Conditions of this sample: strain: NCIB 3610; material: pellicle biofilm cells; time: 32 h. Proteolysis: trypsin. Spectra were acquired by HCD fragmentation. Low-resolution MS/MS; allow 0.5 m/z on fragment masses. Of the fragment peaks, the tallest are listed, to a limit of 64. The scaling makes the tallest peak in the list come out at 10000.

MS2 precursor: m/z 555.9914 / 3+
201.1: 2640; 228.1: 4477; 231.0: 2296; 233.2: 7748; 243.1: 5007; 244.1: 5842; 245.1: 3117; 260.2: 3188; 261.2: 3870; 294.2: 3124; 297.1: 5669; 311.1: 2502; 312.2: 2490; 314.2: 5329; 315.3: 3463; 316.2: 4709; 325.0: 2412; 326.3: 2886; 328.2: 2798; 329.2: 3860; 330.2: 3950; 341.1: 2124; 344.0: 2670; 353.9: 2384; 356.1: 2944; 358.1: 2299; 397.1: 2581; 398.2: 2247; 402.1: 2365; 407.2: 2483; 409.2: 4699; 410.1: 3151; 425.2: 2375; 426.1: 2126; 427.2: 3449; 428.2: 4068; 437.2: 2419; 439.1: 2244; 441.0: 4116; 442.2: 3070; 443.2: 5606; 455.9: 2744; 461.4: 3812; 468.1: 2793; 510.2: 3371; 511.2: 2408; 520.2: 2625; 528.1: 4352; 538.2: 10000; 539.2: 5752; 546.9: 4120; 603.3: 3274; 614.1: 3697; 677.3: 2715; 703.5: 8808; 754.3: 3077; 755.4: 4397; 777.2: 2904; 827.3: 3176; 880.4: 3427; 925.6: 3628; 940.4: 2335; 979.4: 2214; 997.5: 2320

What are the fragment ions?
y13^2+ at 703.5; a2 at 233.2; y10^2+ at 546.9; y8^2+ at 441.0; b2 at 261.2; b4 at 461.4; y8 at 880.4; y11^2+ at 603.3; y2 at 260.2; y14^2+ at 777.2; y4 at 402.1; y9 at 979.4

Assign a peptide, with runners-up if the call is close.
LFSILLVHEPDAALK (prob. 99%)